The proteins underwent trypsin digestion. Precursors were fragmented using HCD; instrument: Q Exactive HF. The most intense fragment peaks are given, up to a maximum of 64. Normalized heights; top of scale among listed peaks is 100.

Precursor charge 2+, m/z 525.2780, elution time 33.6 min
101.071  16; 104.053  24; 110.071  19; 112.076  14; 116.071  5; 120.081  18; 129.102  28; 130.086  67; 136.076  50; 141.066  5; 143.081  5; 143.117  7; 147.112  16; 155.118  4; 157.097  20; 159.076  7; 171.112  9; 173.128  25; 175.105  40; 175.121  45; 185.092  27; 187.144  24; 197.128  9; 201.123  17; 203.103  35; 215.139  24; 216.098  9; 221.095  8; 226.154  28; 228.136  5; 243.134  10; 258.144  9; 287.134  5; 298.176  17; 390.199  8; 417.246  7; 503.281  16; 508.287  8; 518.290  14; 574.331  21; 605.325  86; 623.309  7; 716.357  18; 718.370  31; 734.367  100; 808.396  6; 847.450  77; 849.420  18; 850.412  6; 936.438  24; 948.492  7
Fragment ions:
| m/z | ion |
|---|---|
| 175.121 | y1 +R |
| 417.246 | y3 +LE |
| 518.290 | y4 +T |
| 605.325 | y5 +S |
| 734.367 | y6 +E |
| 847.450 | y7 +I |
| 948.492 | y8 +T |
| 203.103 | b2 +TT |
| 287.134 | y2-NH3 |
| 716.357 | y6-H2O |
| 185.092 | b2-H2O |
| 298.176 | b3-H2O |
| 175.105 | a2 |
| 187.144 | int(TI-CO) |
| 197.128 | int(TI-H2O) |
| 215.139 | int(TI) |
| 243.134 | int(IE) |
Interpretation: TTIESTLER
Reliability: secure, 99%
Molecular formula: C43H76N12O18
Monoisotopic mass: 1048.5401 Da
Error: +1.3 ppm
Intensity explained: 49%
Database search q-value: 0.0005
Observed mass: 1048.541 Da
Residues the ladder does not order: L7-E8